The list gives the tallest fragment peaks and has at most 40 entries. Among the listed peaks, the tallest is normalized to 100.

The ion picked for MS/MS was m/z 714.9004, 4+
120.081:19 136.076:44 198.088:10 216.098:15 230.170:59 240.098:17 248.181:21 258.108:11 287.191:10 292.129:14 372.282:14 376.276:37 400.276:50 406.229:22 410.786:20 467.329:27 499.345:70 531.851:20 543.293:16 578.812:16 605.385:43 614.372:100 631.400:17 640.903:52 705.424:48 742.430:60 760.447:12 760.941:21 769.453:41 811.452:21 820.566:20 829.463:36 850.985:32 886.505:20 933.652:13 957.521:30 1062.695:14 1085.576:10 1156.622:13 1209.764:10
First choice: (tmt)-GIVDQSQQAYQEAFEISK(tmt)K(tmt)
How sure: 0.99
Other contenders: none in contention
Elemental formula: C119[13C]12H209N28[15N]3O39
Monoisotopic mass: 2855.5638 Da
Precursor error: +3.1 ppm
Share of listed intensity explained: 92%
Bonds covered: 17 of 18
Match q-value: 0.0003
Protein's organism: Homo sapiens
Precursor neutral mass: 2855.572 Da
Residues the ladder does not order: S17-K18
Peaks accounted for: 120.081 = F immonium | 136.076 = Y immonium | 198.088 = internal QS-H2O | 216.098 = internal QS | 230.170 = whole tag | 240.098 = internal QE-H2O | 258.108 = internal QE | 287.191 = b1 | 292.129 = internal YQ | 372.282 = a2 | 376.276 = y1 | 400.276 = b2 | 410.786 = y3²⁺ | 467.329 = y4²⁺ | 499.345 = b3 | 531.851 = y5²⁺ | 605.385 = y6²⁺ | 614.372 = b4 | 640.903 = y7²⁺ | 705.424 = y8²⁺ | 742.430 = b5 | 760.447 = y9-H2O²⁺ | 760.941 = y9-NH3²⁺ | 769.453 = y9²⁺ | 811.452 = b6-H2O | 820.566 = y3 | 829.463 = b6 | 850.985 = y10²⁺ | 886.505 = y11²⁺ | 933.652 = y4 | 957.521 = b7 | 1062.695 = y5 | 1085.576 = b8 | 1156.622 = b9 | 1209.764 = y6

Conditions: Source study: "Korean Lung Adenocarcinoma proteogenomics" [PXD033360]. Taxon: Homo sapiens. Sample conditions: material: lung tissue; clinical group: never-smoker lung adenocarcinoma without EGFR or ALK alteration; extract: tryptic peptides, high-pH reversed-phase fraction, global proteome; fraction: 22. Cleavage enzyme: trypsin. Instrument = Q Exactive; fragmentation = HCD.